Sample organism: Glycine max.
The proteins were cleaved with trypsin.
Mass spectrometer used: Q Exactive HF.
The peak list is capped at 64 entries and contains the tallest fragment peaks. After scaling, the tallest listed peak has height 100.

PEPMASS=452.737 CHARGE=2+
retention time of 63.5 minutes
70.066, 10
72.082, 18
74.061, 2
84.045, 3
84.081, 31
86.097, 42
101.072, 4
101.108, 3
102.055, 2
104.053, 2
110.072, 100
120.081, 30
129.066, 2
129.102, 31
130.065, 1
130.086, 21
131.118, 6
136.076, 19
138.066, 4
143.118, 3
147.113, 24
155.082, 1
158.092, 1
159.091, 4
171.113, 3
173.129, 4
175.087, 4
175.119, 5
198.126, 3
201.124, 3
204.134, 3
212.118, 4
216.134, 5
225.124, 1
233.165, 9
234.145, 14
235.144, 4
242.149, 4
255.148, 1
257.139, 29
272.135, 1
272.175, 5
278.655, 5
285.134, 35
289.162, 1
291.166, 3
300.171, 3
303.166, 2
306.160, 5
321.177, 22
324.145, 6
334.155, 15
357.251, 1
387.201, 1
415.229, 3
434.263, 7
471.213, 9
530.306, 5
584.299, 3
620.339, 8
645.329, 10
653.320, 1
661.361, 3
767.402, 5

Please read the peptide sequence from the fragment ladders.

For the precursor at m/z 452.737 in charge state 2+, the neutral mass is 903.459 Da.

y-ion ladder, read starting at the C-terminus, from H2O plus a proton (19.018):
y1 147.113: +128.095 = K
y2 234.145: +87.032 = S
y3 321.177: +87.032 = S
y4 434.263: +113.086 = L/I
y5 620.339: +186.076 = W
y6 767.402: +147.063 = F
MH+ exceeds the last y ion by 137.06, corresponding to H

b ladder (N-terminus first), start = proton (1.007):
b2 285.134: +284.127 = a gap (could be F + H, in either order)
b3 471.213: +186.079 = W
b4 584.299: +113.086 = L/I
Difference between MH+ less water and the last b ion: 302.16 = an open gap

The matched sequence, HFWISSK, has a theoretical mass of 903.460 Da. Note that the steps do not separate L from I.

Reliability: 99%
Peak identities:
y1 147.113
y2 234.145
y3 321.177
y4 434.263
y5 620.339
y6 767.402
b2 285.134
b3 471.213
b4 584.299
y1-H2O 129.102
y1-NH3 130.086
y2-H2O 216.134
y3-H2O 303.166
b5-H2O 653.320
a2 257.139
internal IS-CO 173.129
internal IS 201.124
internal WI-CO 272.175
internal WI 300.171
internal FW-CO 306.160
internal FW 334.155
internal WIS 387.201
imm. K-NH3 84.081
imm. L/I 86.097
imm. K 101.108
imm. H 110.072
imm. F 120.081
imm. W 159.091